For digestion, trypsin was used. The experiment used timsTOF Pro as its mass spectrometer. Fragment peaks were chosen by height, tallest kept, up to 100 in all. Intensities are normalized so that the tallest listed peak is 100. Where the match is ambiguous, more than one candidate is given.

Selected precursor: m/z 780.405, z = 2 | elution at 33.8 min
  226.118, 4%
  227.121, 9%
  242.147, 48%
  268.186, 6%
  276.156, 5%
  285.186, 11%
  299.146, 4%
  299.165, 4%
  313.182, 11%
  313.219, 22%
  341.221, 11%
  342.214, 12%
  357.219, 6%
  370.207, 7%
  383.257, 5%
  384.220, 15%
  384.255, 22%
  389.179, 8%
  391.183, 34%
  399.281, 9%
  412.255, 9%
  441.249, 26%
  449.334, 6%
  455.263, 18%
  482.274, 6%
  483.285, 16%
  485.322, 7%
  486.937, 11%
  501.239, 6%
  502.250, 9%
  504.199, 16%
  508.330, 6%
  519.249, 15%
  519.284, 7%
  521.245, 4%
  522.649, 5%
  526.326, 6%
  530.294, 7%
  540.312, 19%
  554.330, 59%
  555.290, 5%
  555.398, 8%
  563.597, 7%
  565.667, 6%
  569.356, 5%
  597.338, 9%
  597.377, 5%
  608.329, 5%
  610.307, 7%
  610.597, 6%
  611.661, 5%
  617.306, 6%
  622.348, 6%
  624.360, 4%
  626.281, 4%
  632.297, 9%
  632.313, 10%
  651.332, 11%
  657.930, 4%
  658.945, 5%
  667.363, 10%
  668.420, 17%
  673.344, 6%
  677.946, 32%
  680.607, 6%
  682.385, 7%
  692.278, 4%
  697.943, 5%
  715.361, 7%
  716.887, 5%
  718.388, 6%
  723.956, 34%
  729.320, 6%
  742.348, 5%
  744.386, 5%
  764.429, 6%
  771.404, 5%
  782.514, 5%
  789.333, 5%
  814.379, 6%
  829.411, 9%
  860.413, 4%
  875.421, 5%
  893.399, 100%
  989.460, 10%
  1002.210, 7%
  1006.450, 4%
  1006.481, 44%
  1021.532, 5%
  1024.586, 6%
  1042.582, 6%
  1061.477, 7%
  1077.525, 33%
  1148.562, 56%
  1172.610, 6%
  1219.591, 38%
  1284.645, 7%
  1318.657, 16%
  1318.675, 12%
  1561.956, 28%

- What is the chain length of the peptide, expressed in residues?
  15 residues long.

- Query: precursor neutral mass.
  The expression (m/z − 1.00728) × 2 evaluates to 1558.795 Da.

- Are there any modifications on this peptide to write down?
  No, there is none to report.

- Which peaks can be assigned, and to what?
  893.40 -> y7, 554.33 -> b7, 1148.56 -> y10, 242.15 -> b3, 1006.48 -> y8, 1219.59 -> y11, 391.18 -> y3, 1077.53 -> y9, 483.29 -> b6, 1318.66 -> y12, 519.25 -> y4, 341.22 -> b4, 651.33 -> y12-NH3(2+), 989.46 -> y8-NH3, 412.26 -> b5, 389.18 -> internal PYQ, 370.21 -> internal AALN, 1284.65 -> b13, 610.31 -> y11(2+), 501.24 -> y4-H2O, 764.43 -> b9-NH3, 276.16 -> y2, 771.40 -> prec-H2O(2+)

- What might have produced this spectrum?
  GAIVAAALNPYQDKE
Est. probability: 99%

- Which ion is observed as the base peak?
  Assignment for m/z 893.399: y7, i.e. the last 7 residues (NPYQDKE), charge 1+.

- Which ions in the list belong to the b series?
  b3, b4, b5, b6, b7 and b13.